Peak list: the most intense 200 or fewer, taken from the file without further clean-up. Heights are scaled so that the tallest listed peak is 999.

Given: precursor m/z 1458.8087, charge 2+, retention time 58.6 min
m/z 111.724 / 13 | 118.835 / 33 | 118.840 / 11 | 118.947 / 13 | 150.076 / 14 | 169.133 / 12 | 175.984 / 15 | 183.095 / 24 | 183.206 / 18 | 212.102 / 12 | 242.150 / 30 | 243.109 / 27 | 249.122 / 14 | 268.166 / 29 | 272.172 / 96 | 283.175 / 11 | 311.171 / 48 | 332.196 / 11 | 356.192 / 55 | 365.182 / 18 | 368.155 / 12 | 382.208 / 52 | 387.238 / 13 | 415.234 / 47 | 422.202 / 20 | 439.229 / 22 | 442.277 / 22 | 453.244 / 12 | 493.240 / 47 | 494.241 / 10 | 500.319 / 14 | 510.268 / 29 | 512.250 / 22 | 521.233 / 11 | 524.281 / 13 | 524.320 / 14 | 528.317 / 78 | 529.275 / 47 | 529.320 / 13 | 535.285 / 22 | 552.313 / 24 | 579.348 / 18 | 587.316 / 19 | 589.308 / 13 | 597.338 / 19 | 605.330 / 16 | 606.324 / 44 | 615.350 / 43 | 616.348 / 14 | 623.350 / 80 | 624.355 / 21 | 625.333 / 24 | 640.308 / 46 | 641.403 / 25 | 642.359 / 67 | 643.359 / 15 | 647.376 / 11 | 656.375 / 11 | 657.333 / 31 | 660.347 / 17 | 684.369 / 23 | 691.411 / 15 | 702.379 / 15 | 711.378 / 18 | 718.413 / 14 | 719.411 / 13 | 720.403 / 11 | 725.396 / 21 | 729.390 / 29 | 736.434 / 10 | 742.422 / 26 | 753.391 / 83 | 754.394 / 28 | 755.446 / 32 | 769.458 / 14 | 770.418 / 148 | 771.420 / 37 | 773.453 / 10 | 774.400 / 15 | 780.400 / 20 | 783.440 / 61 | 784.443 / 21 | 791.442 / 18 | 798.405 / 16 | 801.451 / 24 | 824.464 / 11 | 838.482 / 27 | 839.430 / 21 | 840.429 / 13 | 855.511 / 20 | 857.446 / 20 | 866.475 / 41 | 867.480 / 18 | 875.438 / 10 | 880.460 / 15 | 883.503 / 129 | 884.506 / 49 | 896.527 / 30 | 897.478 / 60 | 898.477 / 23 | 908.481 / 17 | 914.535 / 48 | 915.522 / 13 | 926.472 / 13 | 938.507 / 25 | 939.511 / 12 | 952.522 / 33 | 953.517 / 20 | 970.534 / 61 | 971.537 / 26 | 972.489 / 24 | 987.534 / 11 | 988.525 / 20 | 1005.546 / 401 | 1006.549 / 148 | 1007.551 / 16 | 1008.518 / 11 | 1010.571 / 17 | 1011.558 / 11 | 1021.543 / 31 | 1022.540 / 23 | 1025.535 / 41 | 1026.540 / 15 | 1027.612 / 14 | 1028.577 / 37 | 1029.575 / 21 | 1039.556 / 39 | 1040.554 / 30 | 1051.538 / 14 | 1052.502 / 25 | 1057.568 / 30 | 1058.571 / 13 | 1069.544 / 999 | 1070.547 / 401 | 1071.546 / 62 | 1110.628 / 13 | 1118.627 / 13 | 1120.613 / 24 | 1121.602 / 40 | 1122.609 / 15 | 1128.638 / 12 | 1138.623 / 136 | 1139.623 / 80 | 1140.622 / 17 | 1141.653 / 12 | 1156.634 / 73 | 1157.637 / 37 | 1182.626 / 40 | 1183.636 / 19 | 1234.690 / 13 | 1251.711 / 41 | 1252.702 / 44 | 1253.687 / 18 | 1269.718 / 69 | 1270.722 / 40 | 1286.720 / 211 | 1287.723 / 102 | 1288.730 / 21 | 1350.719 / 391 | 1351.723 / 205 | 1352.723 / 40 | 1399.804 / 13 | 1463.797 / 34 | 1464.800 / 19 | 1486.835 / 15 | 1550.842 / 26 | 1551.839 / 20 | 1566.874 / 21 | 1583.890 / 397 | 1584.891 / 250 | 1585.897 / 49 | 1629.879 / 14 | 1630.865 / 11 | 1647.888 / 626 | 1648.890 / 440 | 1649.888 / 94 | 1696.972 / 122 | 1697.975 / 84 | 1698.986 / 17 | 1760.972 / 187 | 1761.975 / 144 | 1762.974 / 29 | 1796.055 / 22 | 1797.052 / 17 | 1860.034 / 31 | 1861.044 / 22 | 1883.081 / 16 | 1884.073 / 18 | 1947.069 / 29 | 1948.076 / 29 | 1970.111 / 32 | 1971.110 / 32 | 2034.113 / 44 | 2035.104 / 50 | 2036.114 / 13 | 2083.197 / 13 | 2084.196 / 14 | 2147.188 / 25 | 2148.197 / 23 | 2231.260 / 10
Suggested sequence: IQNPVAFLSSVLPSLPAIPPTNAM(+15.99)GLPR
Conf.: secure, 99%
Mods: oxidation on M24
Monoisotopic mass: 2915.5943 Da
Precursor error: +2.9 ppm
Intensity explained: 81%
Bond coverage: 22 of 27
Observed mass: 2915.603 Da
Residues whose order the peaks leave open: I1-Q2, P16-A17, T21-N22, G25-L26, P27-R28
Labelled peaks:
internal NP: 212.10
b2: 242.15
internal QN: 243.11
internal PVA: 268.17
y2: 272.17
internal NPV: 311.17
internal AFL: 332.20
b3: 356.19
internal NPVA: 382.21
internal PVAF: 415.23
internal QNPV: 439.23
y4: 442.28
b4: 453.24
a5: 524.32
internal PVAFL: 528.32
internal PVAFL isotope: 529.32
b5-NH3: 535.29
b5: 552.31
internal PSLPAI: 579.35
y5: 589.31
b6-NH3: 606.32
internal PVAFLS: 615.35
internal PVAFLS isotope: 616.35
b6: 623.35
b6 isotope: 624.36
y6: 660.35
a7: 742.42
b7-NH3: 753.39
b7-NH3 isotope: 754.39
b7: 770.42
b7 isotope: 771.42
a8: 855.51
b8-NH3: 866.48
b8-NH3 isotope: 867.48
y8: 875.44
b8: 883.50
b8 isotope: 884.51
b9-H2O: 952.52
b9: 970.53
b9 isotope: 971.54
y9: 972.49
y10-CH4SO: 1005.55
y10-CH4SO isotope: 1006.55
y10-CH4SO 2nd isotope: 1007.55
a10: 1029.58
b10-H2O: 1039.56
b10-H2O isotope: 1040.55
y10-H2O: 1051.54
b10: 1057.57
b10 isotope: 1058.57
y10: 1069.54
y10 isotope: 1070.55
y10 2nd isotope: 1071.55
y11-CH4SO: 1118.63
a11: 1128.64
b11-H2O: 1138.62
b11-H2O isotope: 1139.62
b11-H2O 2nd isotope: 1140.62
b11: 1156.63
b11 isotope: 1157.64
y11: 1182.63
y11 isotope: 1183.64
b12-H2O: 1251.71
b12-NH3: 1252.70
b12: 1269.72
b12 isotope: 1270.72
y13-CH4SO: 1286.72
y13-CH4SO isotope: 1287.72
y13-CH4SO 2nd isotope: 1288.73
y13: 1350.72
y13 isotope: 1351.72
y13 2nd isotope: 1352.72
y14-CH4SO: 1399.80
y14: 1463.80
y14 isotope: 1464.80
y15-CH4SO: 1486.84
y15: 1550.84
y15 isotope: 1551.84
b15: 1566.87
y16-CH4SO: 1583.89
y16-CH4SO isotope: 1584.89
y16-CH4SO 2nd isotope: 1585.90
y16-H2O: 1629.88
y16: 1647.89
y16 isotope: 1648.89
y16 2nd isotope: 1649.89
y17-CH4SO: 1696.97
y17-CH4SO isotope: 1697.98
y17-CH4SO 2nd isotope: 1698.99
y17: 1760.97
y17 isotope: 1761.98
y17 2nd isotope: 1762.97
y18: 1860.03
y18 isotope: 1861.04
y19-CH4SO: 1883.08
y19-CH4SO isotope: 1884.07
y19: 1947.07
y19 isotope: 1948.08
y20-CH4SO: 1970.11
y20-CH4SO isotope: 1971.11
y20: 2034.11
y20 isotope: 2035.10
y20 2nd isotope: 2036.11
y21-CH4SO: 2083.20
y21-CH4SO isotope: 2084.20
y21: 2147.19
y21 isotope: 2148.20

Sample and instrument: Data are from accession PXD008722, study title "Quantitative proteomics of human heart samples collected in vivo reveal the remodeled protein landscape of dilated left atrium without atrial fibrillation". Sample source (organism): Homo sapiens. The sample: material: right atrium biopsy; clinical group: mitral valve regurgitation; fraction: 7. The proteins had been digested by trypsin. Which instrument and fragmentation? Q Exactive and HCD.